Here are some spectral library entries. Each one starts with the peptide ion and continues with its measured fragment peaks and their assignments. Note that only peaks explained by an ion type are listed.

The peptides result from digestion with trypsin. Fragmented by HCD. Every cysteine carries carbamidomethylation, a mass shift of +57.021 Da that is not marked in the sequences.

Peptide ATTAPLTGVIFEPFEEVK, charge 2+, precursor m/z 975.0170
145.097 166 a2
147.113 153 y1
155.082 241 b2-H2O
173.092 171 b2
246.180 149 y2
256.129 999 b3-H2O
258.143 158 int. TGV
274.139 151 b3
282.181 107 int. APL
294.181 212 int. PLT-H2O
312.191 318 int. PLT
327.166 272 b4-H2O
357.213 98 y3-H2O
369.213 265 int. PLTG
371.229 83 int. LTGV
374.170 303 int. FEP
406.162 122 int. FEE
468.284 237 int. PLTGV
503.213 440 int. EPFE
504.271 94 y4
581.367 71 int. PLTGVI
602.280 154 int. PFEEV
748.387 779 y6
859.423 71 y7-H2O
1024.491 198 y8
1137.585 139 y9
1293.671 82 y11
1394.715 85 y12
1604.843 81 y14
Confidence: high